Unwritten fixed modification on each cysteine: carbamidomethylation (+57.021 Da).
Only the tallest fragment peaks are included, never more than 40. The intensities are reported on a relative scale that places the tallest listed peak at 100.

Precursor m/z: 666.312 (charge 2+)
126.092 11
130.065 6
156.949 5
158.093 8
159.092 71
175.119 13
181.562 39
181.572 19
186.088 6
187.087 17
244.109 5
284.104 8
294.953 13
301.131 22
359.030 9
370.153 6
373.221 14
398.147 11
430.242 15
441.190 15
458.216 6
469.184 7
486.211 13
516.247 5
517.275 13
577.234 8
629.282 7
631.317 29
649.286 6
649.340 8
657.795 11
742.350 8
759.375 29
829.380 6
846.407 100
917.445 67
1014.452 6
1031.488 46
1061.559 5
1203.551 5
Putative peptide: GGWNASQNSGPTR [99%]
Modified residues: none
Backbone bonds with an ion: 9 of 12
Source protein: ATPase histone chaperone YTA7 (YTA7, P40340)
Residues: 311-323
Organism: Saccharomyces cerevisiae
Measured neutral mass: 1330.609 Da
Order not fixed by the main ion series: G1-W3, P11-T12
Peak identities:
158.093	y1-NH3
159.092	immonium W
175.119	y1
186.088	internal-NA
244.109	internal-GW
301.131	b3
373.221	y3
398.147	b4-NH3
430.242	y4
458.216	a5
469.184	b5-NH3
486.211	b5
516.247	y10²⁺
517.275	y5
629.282	y12-NH3²⁺
631.317	y6
657.795	p-NH3²⁺
742.350	y7-NH3
759.375	y7
829.380	y8-NH3
846.407	y8
917.445	y9
1031.488	y10

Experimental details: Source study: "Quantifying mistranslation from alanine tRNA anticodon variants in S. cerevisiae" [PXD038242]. Sample species: Saccharomyces cerevisiae. Proteolysis: trypsin. Instrument = Orbitrap Eclipse; fragmentation = HCD.